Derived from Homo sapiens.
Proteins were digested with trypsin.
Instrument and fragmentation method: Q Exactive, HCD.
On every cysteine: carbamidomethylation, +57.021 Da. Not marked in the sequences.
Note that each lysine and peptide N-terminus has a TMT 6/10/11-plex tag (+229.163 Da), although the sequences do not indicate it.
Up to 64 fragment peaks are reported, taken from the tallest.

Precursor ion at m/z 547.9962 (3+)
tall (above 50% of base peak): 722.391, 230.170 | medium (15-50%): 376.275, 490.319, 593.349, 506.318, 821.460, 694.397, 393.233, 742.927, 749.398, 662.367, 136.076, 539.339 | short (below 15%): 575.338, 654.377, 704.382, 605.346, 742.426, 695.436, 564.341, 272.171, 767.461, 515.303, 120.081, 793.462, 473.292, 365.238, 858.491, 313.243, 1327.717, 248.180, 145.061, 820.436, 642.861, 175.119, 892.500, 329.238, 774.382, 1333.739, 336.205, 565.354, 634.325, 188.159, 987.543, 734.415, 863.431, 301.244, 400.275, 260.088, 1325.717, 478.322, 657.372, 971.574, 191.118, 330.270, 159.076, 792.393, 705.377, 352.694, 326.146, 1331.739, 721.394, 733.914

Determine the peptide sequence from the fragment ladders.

Converting the precursor at m/z 547.9962 (3+) to neutral mass gives 1640.967 Da.

Reading the y ions from the C-terminus, with water plus a proton (19.018) as the start:
y1 376.275: +357.257 = K(+229.16)
y2 539.339: +163.064 = Y
y? 858.491: +319.152 = a gap, perhaps R + Y
y? 971.574: +113.083 = L/I
From the final y ion to the full peptide (MH+): 670.40 = unidentified residues

b ladder, starting at 1.007 for a proton, read from the N-terminus:
b1 329.238: +328.231 = V with the terminal +229.16
b2 400.275: +71.037 = A
b3 515.303: +115.028 = D

Across the two ladders, b 515.303 to the complement of y 971.574: 156.10 = R

The steps fix VADRL[319.152 Da]YK, where a mass stands for residues that they leave open. Read L as L or I.

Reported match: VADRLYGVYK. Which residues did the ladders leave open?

YGV weighs 319.153, for the gap of 319.152.
Peptide mass: 1640.966 Da (calculated).

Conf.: 99%
Labelled peaks: 136.076 immonium Y | 230.170 intact tag | 301.244 a1 | 329.238 b1 | 336.205 b4^2 | 376.275 y1 | 400.275 b2 | 515.303 b3 | 539.339 y2 | 564.341 y7^2 | 654.377 b4-17 | 657.372 y9^2 | 767.461 b5-17 | 858.491 y5 | 971.574 y6 | 987.543 b7-17
Another precursor seems to contribute: YLSEVASGDNK [z=3] - 490.319 y2 | 506.318 b2 | 593.349 b3 | 605.346 y3 | 662.367 y4 | 722.391 b4 | 749.398 y5 | 820.436 y6 | 821.460 b5 | 892.500 b6